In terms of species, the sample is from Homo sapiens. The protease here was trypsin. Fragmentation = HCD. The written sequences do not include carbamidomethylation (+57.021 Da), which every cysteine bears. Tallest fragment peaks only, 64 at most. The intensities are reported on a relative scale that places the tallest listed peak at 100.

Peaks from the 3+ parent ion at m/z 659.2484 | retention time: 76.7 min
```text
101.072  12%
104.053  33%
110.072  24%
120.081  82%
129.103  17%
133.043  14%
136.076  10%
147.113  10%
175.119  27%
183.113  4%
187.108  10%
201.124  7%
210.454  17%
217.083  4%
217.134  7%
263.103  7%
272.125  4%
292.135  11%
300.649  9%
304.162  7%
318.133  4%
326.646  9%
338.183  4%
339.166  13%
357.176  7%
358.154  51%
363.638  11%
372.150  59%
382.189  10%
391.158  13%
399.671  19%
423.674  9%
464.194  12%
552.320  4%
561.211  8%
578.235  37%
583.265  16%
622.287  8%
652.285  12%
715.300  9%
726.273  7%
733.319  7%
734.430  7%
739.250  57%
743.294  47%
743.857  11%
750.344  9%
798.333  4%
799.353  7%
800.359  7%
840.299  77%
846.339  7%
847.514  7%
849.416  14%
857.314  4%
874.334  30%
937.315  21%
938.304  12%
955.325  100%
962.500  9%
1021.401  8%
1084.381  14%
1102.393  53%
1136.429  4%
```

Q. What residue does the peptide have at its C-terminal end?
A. R = arginine.

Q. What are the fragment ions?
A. 175.12 [y1 +R]; 304.16 [y2 +E]; 464.19 [y3 +C]; 739.25 [y5 +CN[Deamidated]]; 840.30 [y6 +T]; 955.33 [y7 +D]; 1102.39 [y8 +F]; 382.19 [b3 +PFH]; 583.27 [b5 +SN]; 292.14 [b5^2]; 743.29 [b6 +C]; 372.15 [b6^2]; 874.33 [b7 +M]; 1021.40 [b8 +F]; 1136.43 [b9 +D]; 561.21 [y4-H2O]; 937.32 [y7-H2O]; 938.30 [y7-NH3]; 1084.38 [y8-H2O]; 726.27 [b6-NH3]; 363.64 [b6-NH3^2]; 857.31 [b7-NH3]; 217.13 [a2]; 715.30 [a6]; 846.34 [a7]; 217.08 [internal-DT]; 263.10 [internal-FD]; 104.05 [immonium M]; 110.07 [immonium H]; 120.08 [immonium F]; 133.04 [immonium C(cam)]

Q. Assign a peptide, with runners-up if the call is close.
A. PFHSNCMFDTCN[Deamidated]CER (near certain)

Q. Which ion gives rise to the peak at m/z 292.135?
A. The signal at m/z 292.135 corresponds to b5^2, namely the first 5 residues (PFHSN), charge 2+.

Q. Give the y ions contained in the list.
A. y1, y2, y3, y5, y6, y7 and y8.

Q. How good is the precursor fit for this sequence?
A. The deviation from the calculated m/z of 659.2445 is +5.9 ppm.

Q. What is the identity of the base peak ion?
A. The ion at m/z 955.325 is y7, corresponding to the last 7 residues (DTCNCER), charge 1+.